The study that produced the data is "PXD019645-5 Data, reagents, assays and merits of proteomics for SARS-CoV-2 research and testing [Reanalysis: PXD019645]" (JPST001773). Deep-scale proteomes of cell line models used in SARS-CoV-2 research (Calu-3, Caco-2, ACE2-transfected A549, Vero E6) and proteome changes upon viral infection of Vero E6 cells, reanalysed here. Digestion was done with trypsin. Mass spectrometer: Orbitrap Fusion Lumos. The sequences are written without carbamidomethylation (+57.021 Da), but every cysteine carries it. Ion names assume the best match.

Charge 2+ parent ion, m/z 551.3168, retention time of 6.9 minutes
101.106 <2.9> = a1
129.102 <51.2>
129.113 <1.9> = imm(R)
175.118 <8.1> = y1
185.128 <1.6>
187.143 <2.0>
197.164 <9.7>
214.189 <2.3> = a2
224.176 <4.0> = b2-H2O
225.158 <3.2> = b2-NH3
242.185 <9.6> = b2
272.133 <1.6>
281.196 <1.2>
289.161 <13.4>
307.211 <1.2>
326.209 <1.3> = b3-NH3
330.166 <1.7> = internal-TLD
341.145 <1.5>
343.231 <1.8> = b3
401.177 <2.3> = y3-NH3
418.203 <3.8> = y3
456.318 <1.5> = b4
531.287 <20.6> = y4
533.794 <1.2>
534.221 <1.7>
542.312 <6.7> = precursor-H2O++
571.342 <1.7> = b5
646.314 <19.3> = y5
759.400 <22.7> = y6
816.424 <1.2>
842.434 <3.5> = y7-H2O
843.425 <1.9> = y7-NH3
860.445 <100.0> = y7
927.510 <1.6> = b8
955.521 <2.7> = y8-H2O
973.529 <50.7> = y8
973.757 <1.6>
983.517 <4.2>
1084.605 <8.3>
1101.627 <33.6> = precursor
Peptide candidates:
1. KLTLDINER	highly likely
2. KLTLDIENR	less likely
Theoretical neutral mass: 1100.6190 Da
Mass error: +0.1 ppm
Explained intensity: 75%
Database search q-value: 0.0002